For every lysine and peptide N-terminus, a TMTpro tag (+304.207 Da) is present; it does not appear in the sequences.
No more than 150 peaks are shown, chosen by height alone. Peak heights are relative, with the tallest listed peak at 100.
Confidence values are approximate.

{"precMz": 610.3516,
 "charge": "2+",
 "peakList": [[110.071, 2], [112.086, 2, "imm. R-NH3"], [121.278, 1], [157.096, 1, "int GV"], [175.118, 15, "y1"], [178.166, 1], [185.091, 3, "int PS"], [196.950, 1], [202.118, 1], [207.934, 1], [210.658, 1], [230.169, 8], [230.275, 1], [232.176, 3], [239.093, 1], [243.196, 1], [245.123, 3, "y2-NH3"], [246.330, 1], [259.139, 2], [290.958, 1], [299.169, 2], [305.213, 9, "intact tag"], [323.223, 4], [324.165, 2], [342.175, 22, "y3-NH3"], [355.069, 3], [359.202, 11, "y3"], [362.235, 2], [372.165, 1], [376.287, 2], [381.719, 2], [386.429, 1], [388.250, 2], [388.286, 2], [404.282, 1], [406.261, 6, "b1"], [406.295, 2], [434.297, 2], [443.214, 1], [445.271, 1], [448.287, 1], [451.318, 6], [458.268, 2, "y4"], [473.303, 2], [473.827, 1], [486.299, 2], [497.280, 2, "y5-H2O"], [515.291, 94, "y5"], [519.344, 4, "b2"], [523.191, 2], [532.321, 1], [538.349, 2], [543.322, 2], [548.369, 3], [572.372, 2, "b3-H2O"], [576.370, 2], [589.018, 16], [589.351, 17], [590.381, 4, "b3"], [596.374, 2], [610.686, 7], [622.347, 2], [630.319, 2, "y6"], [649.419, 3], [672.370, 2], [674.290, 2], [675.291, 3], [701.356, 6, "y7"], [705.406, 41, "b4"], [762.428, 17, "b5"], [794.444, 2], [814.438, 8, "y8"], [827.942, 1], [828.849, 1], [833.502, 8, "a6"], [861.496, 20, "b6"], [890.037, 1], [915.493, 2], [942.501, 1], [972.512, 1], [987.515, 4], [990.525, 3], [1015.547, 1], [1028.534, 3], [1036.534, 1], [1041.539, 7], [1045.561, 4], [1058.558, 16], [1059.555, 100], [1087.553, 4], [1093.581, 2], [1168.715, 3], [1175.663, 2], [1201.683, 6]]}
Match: TLADGVPSR
Confidence in the match: almost certain
Modifications: only the fixed ones
Chemical formula: C46[13C]7H91N13[15N]2O17
Calculated mass: 1218.6893 Da
Intensity explained: 48%
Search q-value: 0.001
Observed mass: 1218.689 Da

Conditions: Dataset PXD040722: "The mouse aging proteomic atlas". organism=Mus musculus. Enzyme: trypsin. Acquired on Orbitrap Fusion Lumos.